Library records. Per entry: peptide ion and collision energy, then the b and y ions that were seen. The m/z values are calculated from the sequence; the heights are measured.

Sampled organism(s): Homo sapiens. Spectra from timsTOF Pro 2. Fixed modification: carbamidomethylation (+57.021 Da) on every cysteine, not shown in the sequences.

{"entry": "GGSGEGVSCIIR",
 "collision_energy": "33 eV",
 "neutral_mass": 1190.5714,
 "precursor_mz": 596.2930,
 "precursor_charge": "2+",
 "peaks": [[388.146,202,"b5"],[648.350,999,"y5"],[747.418,327,"y6"],[804.440,448,"y7"],[933.482,491,"y8"]]}

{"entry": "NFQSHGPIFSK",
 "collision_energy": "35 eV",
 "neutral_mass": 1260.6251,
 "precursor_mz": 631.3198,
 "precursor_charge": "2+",
 "peaks": [[381.213,421,"y3"],[477.209,326,"b4"],[591.350,999,"y5"],[648.372,321,"y6"],[671.290,126,"b6"],[768.342,484,"b7"],[785.430,436,"y7"],[872.462,342,"y8"],[881.426,258,"b8"],[1000.521,305,"y9"],[1028.495,263,"b9"]]}

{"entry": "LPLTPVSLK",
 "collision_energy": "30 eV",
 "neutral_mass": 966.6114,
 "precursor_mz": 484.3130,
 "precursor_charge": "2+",
 "peaks": [[211.144,263,"b2"],[347.229,417,"y3"],[446.297,403,"y4"],[543.350,999,"y5"],[644.398,837,"y6"],[708.429,25,"b7"],[757.482,181,"y7"],[854.535,27,"y8"]]}

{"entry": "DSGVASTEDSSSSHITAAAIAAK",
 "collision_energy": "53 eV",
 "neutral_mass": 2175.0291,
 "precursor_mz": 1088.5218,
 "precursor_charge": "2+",
 "peaks": [[402.271,927,"y4"],[430.193,698,"b5"],[517.225,999,"b6"],[716.430,554,"y8"],[829.514,734,"y9"],[949.375,842,"b10"],[1123.439,831,"b12"],[1558.771,120,"y16"]]}

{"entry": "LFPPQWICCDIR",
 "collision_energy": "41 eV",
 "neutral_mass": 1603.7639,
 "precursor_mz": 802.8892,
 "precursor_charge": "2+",
 "peaks": [[563.261,608,"y4"],[723.291,741,"y5"],[836.375,803,"y6"],[1022.455,659,"y7"],[1150.513,999,"y8"],[1247.566,463,"y9"],[1344.619,876,"y10"]]}